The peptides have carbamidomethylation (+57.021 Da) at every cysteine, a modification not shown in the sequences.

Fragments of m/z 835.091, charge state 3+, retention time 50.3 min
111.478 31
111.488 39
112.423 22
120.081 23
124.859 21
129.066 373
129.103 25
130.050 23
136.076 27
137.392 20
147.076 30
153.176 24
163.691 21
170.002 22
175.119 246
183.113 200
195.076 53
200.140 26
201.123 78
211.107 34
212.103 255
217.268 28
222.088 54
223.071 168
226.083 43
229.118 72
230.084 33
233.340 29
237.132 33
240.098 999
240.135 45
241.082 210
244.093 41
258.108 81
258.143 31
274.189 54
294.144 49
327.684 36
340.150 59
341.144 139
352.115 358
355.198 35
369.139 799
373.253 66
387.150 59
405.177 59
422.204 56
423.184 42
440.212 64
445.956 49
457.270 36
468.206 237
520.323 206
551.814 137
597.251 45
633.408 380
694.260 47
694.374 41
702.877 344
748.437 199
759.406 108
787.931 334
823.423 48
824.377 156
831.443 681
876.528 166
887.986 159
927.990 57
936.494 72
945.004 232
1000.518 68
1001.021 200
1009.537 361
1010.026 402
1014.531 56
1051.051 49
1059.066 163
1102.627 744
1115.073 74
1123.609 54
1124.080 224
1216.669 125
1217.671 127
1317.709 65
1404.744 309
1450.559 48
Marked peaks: y1 at 175.119, y2 at 274.189, y3 at 373.253, y4 at 520.323, y5 at 633.408, y6 at 748.437, y7 at 876.528, y9 at 1102.627, y9^2 at 551.814, y10 at 1216.669, y11 at 1317.709, y12 at 1404.744, y12^2 at 702.877, y14^2 at 787.931, y15^2 at 831.443, y16^2 at 887.986, y17^2 at 945.004, y18^2 at 1009.537, y19^2 at 1059.066, b2 at 258.108, b3 at 387.150, y12-NH3^2 at 694.374, y17-NH3^2 at 936.494, y18-H2O^2 at 1000.518, y18-NH3^2 at 1001.021, y20-NH3^2 at 1115.073, b2-H2O at 240.098, b2-NH3 at 241.082, b3-H2O at 369.139, b4-H2O at 468.206, b5-H2O at 597.251, b7-H2O at 824.377, int. LS-H2O at 183.113, int. LS at 201.123, int. EV-H2O at 211.107, int. NP at 212.103, int. EN-H2O at 226.083, int. EV at 229.118, int. EK-H2O at 240.135, int. EN at 244.093, int. EK at 258.143, int. NPE at 341.144, int. PEK at 355.198, Imm-F at 120.081, y10+i at 1217.671
Top hit: EQEVENLSGLSTNPEKDIFVVR - high
Formula: C108H175N29O39 | Calculated monoisotopic mass: 2502.2602 Da | From protein: Lysosome-associated membrane glycoprotein 5 (LAMP5, Q9UJQ1) | Position in protein: 30-51

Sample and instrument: The sample derives from Homo sapiens. Spectra were acquired by HCD fragmentation.